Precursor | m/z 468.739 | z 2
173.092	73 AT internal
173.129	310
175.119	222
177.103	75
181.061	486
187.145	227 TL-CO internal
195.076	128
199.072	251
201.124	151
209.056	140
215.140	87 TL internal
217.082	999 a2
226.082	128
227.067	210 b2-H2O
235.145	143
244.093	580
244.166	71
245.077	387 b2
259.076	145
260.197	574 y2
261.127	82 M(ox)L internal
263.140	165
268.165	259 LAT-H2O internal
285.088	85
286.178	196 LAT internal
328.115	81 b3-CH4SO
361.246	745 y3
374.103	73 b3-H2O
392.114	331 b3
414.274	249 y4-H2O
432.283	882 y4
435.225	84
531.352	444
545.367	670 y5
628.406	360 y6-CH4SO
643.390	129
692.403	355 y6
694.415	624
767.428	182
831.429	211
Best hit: DEM(ox)LATLK (almost certain)
Mods: oxidation on M3
Elemental formula: C39H69N9O15S
Calculated monoisotopic mass: 935.4634 Da
Share of listed intensity explained: 59%
Backbone bonds with an ion: 5 of 7
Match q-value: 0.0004

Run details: Sample conditions: organism: Thalassiosira pseudonana; strain: CCMP1335; material: whole cells; treatment: cobalt added (no zinc); time: log phase; medium: EDTA-buffered trace metal seawater medium. Proteins were proteolysed with trypsin. The peptides were measured on Q Exactive.